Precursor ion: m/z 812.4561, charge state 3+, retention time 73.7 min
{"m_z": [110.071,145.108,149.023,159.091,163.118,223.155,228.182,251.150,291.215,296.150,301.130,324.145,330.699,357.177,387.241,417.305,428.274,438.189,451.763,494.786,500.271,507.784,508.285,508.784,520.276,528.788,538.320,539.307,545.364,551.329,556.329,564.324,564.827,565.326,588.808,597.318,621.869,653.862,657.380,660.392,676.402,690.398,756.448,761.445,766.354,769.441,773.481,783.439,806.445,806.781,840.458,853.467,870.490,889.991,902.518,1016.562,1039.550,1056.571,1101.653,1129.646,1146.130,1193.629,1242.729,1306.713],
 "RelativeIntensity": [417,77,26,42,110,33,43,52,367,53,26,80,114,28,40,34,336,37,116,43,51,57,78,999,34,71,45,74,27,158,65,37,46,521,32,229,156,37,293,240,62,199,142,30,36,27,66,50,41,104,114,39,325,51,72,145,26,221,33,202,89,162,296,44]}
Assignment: [iTRAQ4plex]-K[iTRAQ4plex]QDIENILHWNVTQHK[iTRAQ4plex]
ID confidence: 0.99
Modifications: an iTRAQ 4-plex tag on the N-terminus, an iTRAQ 4-plex tag on K1 and an iTRAQ 4-plex tag on K16
Chemical formula: C101[13C]9H175N30[15N]3O29
Calculated mass: 2434.3446 Da
Precursor error: +0.7 ppm
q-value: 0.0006
From protein: Cytoplasmic aconitate hydratase (ACO1, P21399)
Residues: 57-72
Species: Homo sapiens
Interpreted peaks: immonium H at 110.071; tag ion at 145.108; immonium W at 159.091; int LH-CO at 223.155; int LH at 251.150; y1 at 291.215; int HW-CO at 296.150; int WN at 301.130; int HW at 324.145; b3²⁺ at 330.699; int QDI at 357.177; b4²⁺ at 387.241; b1 at 417.305; y2 at 428.274; int HWN at 438.189; b5²⁺ at 451.763; b6-NH3²⁺ at 500.271; b6²⁺ at 508.784; y7-NH3²⁺ at 520.276; y7²⁺ at 528.788; y3-H2O at 538.320; y3-NH3 at 539.307; b2 at 545.364; y3 at 556.329; b7²⁺ at 565.326; y8-NH3²⁺ at 588.808; y8²⁺ at 597.318; b8²⁺ at 621.869; y9²⁺ at 653.862; y4 at 657.380; b3 at 660.392; b9²⁺ at 690.398; y5 at 756.448; b4 at 773.481; b10²⁺ at 783.439; parent-H2O³⁺ at 806.445; parent-NH3³⁺ at 806.781; b11²⁺ at 840.458; y6-NH3 at 853.467; y6 at 870.490; b12²⁺ at 889.991; b5 at 902.518; b6 at 1016.562; y7-NH3 at 1039.550; y7 at 1056.571; a7 at 1101.653; b7 at 1129.646; y8 at 1193.629; b8 at 1242.729; y9 at 1306.713

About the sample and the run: The sample was sourced from Homo sapiens. Experimental condition: strain: HCT116; material: cells; health: colorectal cancer; itraq mix: metastatic clone (116, 117) vs non-metastatic parent clone (114, 115). The enzyme used for digestion was trypsin. Instrument for these spectra: LTQ Orbitrap Velos.